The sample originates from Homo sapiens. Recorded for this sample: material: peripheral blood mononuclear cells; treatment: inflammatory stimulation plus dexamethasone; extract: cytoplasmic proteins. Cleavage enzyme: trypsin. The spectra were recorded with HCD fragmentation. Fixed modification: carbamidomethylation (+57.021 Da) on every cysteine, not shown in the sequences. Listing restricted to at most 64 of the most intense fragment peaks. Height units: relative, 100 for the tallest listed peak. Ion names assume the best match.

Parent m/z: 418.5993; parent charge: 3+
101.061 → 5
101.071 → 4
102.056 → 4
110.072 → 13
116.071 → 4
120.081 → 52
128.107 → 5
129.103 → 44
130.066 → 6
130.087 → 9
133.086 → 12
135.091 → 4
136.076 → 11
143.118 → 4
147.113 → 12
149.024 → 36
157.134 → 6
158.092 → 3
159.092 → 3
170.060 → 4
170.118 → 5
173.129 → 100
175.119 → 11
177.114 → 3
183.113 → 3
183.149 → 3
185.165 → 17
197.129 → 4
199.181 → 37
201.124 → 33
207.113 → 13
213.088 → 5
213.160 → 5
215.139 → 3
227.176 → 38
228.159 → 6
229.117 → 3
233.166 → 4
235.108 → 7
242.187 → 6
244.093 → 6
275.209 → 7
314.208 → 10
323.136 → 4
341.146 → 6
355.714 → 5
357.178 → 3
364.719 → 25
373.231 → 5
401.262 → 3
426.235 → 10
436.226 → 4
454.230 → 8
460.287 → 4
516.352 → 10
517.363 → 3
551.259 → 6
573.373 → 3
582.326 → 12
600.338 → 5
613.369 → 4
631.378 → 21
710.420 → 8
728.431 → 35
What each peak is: [(147.113, "y1 +K"), (275.209, "y2 +K"), (516.352, "y5 +GAL"), (631.378, "y6 +N[Deamidated]"), (728.431, "y7 +P"), (364.719, "y7^2"), (201.124, "b2 +SL"), (314.208, "b3 +L"), (129.103, "y1-18"), (130.087, "y1-17"), (183.113, "b2-18"), (173.129, "a2"), (244.093, "int. N[Deamidated]GA"), (341.146, "int. PN[Deamidated]GA"), (357.178, "int. N[Deamidated]GAL"), (454.230, "int. PN[Deamidated]GAL"), (582.326, "int. PN[Deamidated]GALK")]
Putative peptide: SLLLVPN[Deamidated]GALKK
Probability: 99%
Modifications: deamidation on N7
Mass error: +0.5 ppm
Share of listed intensity explained: 46%
Protein match: COMM domain-containing protein 7 (COMMD7, Q86VX2)
Location: 74-85